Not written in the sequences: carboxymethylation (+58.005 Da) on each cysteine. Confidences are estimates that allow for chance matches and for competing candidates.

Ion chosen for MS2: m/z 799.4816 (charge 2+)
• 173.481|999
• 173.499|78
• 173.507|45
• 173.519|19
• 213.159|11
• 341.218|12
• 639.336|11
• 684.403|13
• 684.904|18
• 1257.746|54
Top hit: VLQPLEEAVVIIFK (low, 60%) or none of these (low, 40%)
Measured neutral mass: 1596.949 Da
Peak labels:
213.159,b2+
341.218,b3+
684.403,y12-H2O++
684.904,y12-NH3++
1257.746,y11+

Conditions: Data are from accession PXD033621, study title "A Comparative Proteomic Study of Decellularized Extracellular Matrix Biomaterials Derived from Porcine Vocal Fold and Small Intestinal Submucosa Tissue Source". Species of origin: Sus scrofa. The sample: material: vocal fold; treatment: native (not decellularized). The enzyme used for digestion was trypsin. For these measurements the instrument was Orbitrap Fusion.